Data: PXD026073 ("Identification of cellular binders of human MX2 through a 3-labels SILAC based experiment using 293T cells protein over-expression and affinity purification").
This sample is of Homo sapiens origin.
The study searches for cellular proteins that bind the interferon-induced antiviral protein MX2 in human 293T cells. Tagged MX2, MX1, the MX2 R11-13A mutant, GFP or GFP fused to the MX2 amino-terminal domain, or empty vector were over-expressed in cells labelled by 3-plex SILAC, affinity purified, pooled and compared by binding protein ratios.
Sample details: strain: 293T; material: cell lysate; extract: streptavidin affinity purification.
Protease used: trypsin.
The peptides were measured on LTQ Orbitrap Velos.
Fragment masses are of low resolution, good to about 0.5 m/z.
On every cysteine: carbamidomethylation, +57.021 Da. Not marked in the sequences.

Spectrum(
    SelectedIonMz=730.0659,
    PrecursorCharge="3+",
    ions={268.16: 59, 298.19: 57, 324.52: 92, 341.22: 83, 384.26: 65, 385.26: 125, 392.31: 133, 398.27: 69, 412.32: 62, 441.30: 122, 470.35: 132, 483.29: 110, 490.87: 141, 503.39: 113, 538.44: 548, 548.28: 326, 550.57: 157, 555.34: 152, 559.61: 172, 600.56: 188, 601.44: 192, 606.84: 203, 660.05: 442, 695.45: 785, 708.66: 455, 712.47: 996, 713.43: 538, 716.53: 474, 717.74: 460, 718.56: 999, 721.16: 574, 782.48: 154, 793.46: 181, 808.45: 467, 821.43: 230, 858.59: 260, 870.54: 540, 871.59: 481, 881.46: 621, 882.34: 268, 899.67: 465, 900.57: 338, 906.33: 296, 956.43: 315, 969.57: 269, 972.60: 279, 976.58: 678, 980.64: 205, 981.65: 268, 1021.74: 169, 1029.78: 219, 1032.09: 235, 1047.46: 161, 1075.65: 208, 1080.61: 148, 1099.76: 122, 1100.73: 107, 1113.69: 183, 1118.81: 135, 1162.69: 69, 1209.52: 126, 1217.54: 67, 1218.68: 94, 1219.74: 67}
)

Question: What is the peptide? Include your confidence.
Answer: LLNETLGEVGSPGLLFYSLR(+10)
Estimated confidence: near certain

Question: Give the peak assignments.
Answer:
298.19 y2
341.22 b3
385.26 y3
470.35 b4
538.44 y9²⁺
548.28 y4
601.44 y11-H2O²⁺
660.05 y12²⁺
695.45 y5
808.45 y6
870.54 b8
969.57 b9
972.60 y18-H2O²⁺
981.65 y18²⁺
1075.65 y9
1113.69 b11
1162.69 y10
1219.74 y11

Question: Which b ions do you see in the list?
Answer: b3, b4, b8, b9 and b11.

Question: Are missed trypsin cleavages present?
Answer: Zero missed sites.